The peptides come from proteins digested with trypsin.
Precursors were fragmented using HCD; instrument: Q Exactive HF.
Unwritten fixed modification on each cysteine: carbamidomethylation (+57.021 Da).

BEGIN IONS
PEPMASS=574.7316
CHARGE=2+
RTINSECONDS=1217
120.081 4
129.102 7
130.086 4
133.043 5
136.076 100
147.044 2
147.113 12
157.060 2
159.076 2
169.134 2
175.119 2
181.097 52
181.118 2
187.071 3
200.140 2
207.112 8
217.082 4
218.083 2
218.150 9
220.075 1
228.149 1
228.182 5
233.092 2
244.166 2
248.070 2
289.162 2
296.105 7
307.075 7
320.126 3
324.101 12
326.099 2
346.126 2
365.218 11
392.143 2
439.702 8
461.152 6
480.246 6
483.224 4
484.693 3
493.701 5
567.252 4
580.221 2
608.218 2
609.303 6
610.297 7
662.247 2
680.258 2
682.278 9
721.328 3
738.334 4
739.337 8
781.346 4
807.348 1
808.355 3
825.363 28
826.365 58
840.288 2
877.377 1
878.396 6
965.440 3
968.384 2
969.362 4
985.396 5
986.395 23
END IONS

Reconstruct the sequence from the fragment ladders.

The precursor, m/z 574.7316 with charge state 2+, has neutral mass 1147.449 Da.

y-ion ladder, read starting at the C-terminus, from H2O plus a proton (19.018):
y1 147.113: +128.095 = K
y2 218.150: +71.037 = A
y3 365.218: +147.068 = F
y4 480.246: +115.028 = D
y6 738.334: +258.088 = perhaps E + E
y7 825.363: +87.029 = S
y8 985.396: +160.033 = C(+57.02)
Gap from the last y ion to MH+: 163.06 = Y

From these steps alone: YCS(258.088 Da)DFAK.

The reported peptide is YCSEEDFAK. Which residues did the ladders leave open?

- EE: calculated 258.085, observed 258.088
The whole peptide comes to 1147.449 Da, against 1147.449 measured.

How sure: 99%
Fragment matches: 136.076 = immonium Y | 825.363 = y7 | 147.113 = y1 | 324.101 = b2 | 365.218 = y3 | 218.150 = y2 | 296.105 = a2 | 129.102 = y1-H2O | 461.152 = internal-SEED | 480.246 = y4 | 133.043 = immonium C(cam) | 985.396 = y8 | 130.086 = y1-NH3 | 217.082 = internal-SE | 738.334 = y6 | 120.081 = immonium F | 484.693 = y8-NH3(2+) | 200.140 = y2-H2O | 346.126 = internal-SEE | 248.070 = internal-CS | 392.143 = internal-EDF | 220.075 = internal-CS-CO | 807.348 = y7-H2O